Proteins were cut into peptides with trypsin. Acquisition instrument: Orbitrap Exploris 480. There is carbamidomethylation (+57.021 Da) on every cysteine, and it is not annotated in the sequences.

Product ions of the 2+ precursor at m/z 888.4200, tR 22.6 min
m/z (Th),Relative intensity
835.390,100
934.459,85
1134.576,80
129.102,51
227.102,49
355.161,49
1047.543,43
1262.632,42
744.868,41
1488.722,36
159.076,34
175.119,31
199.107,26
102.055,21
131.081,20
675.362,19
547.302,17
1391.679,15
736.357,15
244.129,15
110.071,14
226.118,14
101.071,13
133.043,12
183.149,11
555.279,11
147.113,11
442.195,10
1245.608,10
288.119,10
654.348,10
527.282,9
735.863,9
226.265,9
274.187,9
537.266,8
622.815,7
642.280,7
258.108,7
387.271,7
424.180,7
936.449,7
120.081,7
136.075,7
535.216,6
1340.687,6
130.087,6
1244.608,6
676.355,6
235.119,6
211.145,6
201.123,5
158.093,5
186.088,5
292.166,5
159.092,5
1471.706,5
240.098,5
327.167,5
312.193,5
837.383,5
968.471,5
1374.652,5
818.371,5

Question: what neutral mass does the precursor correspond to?
Evaluating 2 × (m/z − 1.00728) gives 1774.825 Da.

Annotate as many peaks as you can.
y1	175.119
y2	274.187
y3	387.271
y4	547.302
y5	675.362
y6	835.390
y7	934.459
y8	1047.543
y9	1134.576
y10	1262.632
y11	1391.679
y12	1488.722
y12++	744.868
b2	159.076
b3	288.119
y1-NH3	158.093
y6-NH3	818.371
y10-NH3	1245.608
y10-H2O++	622.815
y11-NH3	1374.652
y12-NH3	1471.706
y12-H2O++	735.863
y12-NH3++	736.357
a2	131.081
internal EP-CO	199.107
internal SL	201.123
internal EP	227.102
internal EQ-H2O	240.098
internal EQ	258.108
internal PEQ	355.161
internal PEQS	442.195
internal PEQSL	555.279
internal PEQSLV	654.348
Q immonium	101.071
E immonium	102.055
C(cam) immonium	133.043

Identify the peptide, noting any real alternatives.
SAEPEQSLVCQCLVR [secure, 99%]

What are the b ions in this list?
b2 and b3.

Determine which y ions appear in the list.
y1, y2, y3, y4, y5, y6, y7, y8, y9, y10, y11 and y12.

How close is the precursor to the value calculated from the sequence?
Computed m/z 888.4244, giving -4.9 ppm error.